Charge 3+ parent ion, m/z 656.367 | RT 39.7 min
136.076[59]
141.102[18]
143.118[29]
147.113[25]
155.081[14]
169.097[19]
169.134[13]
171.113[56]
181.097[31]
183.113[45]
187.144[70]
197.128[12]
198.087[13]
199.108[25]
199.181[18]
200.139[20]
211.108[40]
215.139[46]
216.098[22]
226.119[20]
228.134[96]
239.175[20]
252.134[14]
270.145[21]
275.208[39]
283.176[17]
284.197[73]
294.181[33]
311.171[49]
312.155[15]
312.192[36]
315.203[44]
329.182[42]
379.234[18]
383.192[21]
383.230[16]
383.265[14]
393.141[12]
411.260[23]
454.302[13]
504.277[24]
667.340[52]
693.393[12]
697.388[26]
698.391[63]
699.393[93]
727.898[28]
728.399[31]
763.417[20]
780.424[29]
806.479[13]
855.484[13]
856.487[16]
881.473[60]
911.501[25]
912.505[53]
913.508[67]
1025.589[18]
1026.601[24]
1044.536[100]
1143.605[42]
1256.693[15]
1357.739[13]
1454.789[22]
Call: LNTIAPTLVYTIYNDKK [almost certain]
Elemental formula: C91H147N21O27
Calculated mass: 1966.0775 Da
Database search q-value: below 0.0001
Protein match: Ferrichrome-binding periplasmic protein (VSAL_II0151, B6EQD3)
Species: Aliivibrio salmonicida
Marked peaks:
y1 +K: 147.113
y2 +K: 275.208
y4 +ND: 504.277
y5 +Y: 667.340
y6 +I: 780.424
y7 +T: 881.473
y8 +Y: 1044.536
y9 +V: 1143.605
y10 +L: 1256.693
y11 +T: 1357.739
y12 +P: 1454.789
y12 2+: 727.898
y13 2+ +A: 763.417
b2 +LN: 228.134
b3 +T: 329.182
b2-NH3: 211.108
b3-H2O: 311.171
b3-NH3: 312.155
b7-H2O: 693.393
b8-H2O: 806.479
a2: 200.139
int(APT-H2O): 252.134
int(APT): 270.145
int(PTL-H2O): 294.181
int(PTL): 312.192
int(TIAP): 383.230
int(YND): 393.141
int(PTLV): 411.260
Y immonium: 136.076
y12 2+ isotope: 728.399

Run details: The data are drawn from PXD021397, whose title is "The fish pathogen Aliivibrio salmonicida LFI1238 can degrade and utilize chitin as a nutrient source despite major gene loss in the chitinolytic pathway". Sample species: Aliivibrio salmonicida LFI1238. Sample details: strain: LFI1238; medium: minimal medium with 1% beta-chitin as sole carbon source; time: mid-exponential phase. Digestion protease: trypsin. Acquired on Q Exactive with HCD.